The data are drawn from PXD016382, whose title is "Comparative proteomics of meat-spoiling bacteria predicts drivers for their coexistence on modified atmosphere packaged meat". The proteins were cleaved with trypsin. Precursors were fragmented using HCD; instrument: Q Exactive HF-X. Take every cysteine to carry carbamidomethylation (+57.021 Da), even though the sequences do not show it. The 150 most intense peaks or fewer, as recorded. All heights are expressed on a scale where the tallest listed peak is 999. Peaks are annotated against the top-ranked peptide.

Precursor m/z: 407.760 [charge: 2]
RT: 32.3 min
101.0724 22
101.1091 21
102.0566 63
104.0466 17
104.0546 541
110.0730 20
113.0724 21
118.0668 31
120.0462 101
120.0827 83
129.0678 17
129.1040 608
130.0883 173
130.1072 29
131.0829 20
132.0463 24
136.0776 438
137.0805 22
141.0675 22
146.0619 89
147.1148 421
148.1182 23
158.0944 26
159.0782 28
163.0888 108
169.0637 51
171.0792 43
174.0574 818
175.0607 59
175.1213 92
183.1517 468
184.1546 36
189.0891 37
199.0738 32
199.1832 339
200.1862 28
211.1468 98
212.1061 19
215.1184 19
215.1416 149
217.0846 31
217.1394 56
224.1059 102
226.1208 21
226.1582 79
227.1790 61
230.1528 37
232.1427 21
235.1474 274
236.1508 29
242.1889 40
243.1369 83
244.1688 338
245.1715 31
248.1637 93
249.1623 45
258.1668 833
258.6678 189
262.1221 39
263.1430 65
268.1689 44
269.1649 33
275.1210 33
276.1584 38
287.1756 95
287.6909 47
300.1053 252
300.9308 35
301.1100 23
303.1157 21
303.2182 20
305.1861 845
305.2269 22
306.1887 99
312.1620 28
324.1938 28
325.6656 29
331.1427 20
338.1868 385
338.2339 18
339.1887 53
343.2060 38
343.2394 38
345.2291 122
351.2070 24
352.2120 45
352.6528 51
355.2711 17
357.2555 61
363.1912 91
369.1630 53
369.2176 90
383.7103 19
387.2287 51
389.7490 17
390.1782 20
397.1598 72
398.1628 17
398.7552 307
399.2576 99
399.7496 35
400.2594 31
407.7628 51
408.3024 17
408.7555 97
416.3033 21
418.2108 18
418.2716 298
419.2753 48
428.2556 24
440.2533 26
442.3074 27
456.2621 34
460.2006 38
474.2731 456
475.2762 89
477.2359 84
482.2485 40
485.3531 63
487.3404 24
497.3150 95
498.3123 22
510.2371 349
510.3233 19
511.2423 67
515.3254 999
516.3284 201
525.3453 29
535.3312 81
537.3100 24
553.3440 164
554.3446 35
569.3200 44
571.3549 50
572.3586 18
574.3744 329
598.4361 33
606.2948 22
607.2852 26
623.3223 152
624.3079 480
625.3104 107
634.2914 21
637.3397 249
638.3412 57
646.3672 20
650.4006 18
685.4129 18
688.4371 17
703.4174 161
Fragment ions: {"147.1148": "y_1 +K", "244.1688": "y_2 +P", "357.2555": "y_3 +I", "485.3531": "y_4 +K", "598.4361": "y_5 +I", "343.2394": "y_6(2+) +S", "217.0846": "b_2 +ES", "571.3549": "b_5 +IKI", "129.1040": "y_1-18", "130.0883": "y_1-17", "226.1582": "y_2-18", "199.0738": "b_2-18", "312.1620": "b_3-18", "440.2533": "b_4-18", "553.3440": "b_5-18", "650.4006": "b_6-18", "102.0566": "a_1", "189.0891": "a_2", "398.7552": "prec-18(2+)", "407.7628": "prec(2+)", "101.1091": "Imm-K", "130.1072": "y_1-18 13C", "148.1182": "y_1 13C", "245.1715": "y_2 13C", "399.2576": "prec-18(2+) 13C", "554.3446": "b_5-18 13C", "572.3586": "b_5 13C"}
Candidate: ESIKIPK (0.90)
Formula: C37H67N9O11 | Calculated mass: 813.4960 Da | Matched intensity: 17% | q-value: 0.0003 | From protein: Glycosyltransferase family 4 protein (RAK27_07430, A0AAW9JV64) | Protein's organism: Carnobacterium maltaromaticum | Measured neutral mass: 813.505 Da